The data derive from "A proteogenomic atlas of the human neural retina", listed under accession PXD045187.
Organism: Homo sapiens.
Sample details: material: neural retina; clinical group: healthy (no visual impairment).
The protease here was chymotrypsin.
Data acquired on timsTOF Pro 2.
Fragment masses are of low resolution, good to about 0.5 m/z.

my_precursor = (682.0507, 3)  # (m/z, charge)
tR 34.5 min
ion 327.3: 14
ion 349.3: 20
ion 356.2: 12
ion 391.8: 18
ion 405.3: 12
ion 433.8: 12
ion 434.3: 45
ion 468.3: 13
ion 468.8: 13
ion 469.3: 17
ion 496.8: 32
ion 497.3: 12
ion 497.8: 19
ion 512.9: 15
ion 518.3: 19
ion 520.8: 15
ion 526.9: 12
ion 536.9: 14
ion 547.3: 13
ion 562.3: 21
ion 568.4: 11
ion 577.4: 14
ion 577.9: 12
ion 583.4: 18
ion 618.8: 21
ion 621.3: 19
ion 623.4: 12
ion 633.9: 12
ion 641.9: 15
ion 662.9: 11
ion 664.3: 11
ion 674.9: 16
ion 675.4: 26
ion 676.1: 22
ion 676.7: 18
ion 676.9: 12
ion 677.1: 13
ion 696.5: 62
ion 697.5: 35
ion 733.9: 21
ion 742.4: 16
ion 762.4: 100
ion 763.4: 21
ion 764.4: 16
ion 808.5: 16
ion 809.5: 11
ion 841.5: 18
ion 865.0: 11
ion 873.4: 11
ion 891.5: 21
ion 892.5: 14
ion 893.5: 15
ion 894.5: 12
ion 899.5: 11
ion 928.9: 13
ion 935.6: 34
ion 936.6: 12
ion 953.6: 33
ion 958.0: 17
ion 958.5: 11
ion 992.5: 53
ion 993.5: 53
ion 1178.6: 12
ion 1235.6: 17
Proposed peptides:
#1 LLKVNQIGSVTESIQACKL (50%)
#2 LLKVNQIGSVTESLQACKL (50%)
Mass alone cannot separate the I and L versions.
Ions assigned for the first candidate:
327.3	a3
405.3	b7^2+
433.8	b8^2+
434.3	y4
468.3	b9-H2O^2+
496.8	y9^2+
526.9	b10^2+
562.3	y5
568.4	b5
577.4	b11^2+
641.9	b12^2+
674.9	y13^2+
675.4	y6
676.1	parent-H2O^3+
696.5	b6
697.5	b6 M+1
762.4	y7
763.4	y7 M+1
841.5	b16^2+
873.4	y8-H2O
891.5	y8
892.5	y8 M+1
935.6	b9-H2O
936.6	b9-H2O M+1
953.6	b9
992.5	y9
1178.6	y11
1235.6	y12